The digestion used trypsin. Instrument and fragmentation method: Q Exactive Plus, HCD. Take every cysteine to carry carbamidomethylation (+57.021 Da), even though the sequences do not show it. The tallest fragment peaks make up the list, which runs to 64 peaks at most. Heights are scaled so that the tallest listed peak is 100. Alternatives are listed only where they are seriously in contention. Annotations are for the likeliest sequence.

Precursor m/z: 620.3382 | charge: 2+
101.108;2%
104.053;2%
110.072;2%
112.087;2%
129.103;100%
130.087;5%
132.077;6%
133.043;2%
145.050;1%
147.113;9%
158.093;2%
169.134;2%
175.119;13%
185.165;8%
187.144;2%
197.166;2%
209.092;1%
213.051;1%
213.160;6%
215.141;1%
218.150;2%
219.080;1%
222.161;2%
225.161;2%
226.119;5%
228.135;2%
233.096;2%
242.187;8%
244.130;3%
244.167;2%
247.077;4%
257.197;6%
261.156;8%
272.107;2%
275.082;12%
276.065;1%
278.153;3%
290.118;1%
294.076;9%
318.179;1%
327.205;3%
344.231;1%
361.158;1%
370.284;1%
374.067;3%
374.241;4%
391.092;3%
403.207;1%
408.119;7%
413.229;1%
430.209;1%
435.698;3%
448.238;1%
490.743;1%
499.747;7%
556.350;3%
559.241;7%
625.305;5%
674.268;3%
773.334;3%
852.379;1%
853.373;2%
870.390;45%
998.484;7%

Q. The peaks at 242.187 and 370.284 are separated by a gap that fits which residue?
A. Difference 128.097, in line with lysine (K) (residue mass 128.095).

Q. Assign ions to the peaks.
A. 175.119 [y1], 559.241 [y4], 674.268 [y5], 773.334 [y6], 870.390 [y7], 435.698 [y7²⁺], 998.484 [y8], 499.747 [y8²⁺], 242.187 [b2], 370.284 [b3], 158.093 [y1-NH3], 852.379 [y7-H2O], 490.743 [y8-H2O²⁺], 225.161 [b2-NH3], 101.108 [imm(K)], 110.072 [imm(H)], 112.087 [imm(R-NH3)], 133.043 [imm(C(cam))]

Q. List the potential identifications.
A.
1. IKKPVDCSHR (99%)

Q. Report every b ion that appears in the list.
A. b2 and b3.

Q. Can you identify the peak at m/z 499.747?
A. m/z 499.747: y8²⁺, the last 8 residues (KPVDCSHR), charge 2+.

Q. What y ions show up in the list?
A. y1, y4, y5, y6, y7 and y8.

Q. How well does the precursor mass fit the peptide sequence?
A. theoretical_mz=620.3350; error=+5.2 ppm.